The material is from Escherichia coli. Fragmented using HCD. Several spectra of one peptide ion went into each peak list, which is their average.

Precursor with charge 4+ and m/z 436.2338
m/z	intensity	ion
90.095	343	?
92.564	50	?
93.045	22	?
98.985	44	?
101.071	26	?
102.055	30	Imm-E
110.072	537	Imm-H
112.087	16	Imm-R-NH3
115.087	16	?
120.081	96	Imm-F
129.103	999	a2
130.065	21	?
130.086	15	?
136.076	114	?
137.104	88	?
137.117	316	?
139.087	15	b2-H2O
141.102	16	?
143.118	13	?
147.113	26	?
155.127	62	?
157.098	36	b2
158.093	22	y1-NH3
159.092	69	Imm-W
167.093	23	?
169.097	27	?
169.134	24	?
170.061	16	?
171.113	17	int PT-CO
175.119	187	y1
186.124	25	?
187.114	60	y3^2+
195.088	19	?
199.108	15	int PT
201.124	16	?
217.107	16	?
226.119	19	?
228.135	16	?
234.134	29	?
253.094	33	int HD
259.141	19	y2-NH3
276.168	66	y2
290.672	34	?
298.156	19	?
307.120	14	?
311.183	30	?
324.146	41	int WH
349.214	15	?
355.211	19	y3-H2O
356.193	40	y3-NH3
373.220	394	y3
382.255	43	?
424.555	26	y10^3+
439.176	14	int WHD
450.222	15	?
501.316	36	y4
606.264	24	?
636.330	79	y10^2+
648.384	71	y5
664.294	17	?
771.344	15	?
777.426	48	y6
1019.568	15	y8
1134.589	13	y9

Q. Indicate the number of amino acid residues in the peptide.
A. The peptide has 14 residues.

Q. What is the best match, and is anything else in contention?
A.
- GVKWHDNKEFKPTR (confident, 99%)

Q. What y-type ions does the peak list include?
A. y1, y2, y3, y4, y5, y6, y8, y9 and y10.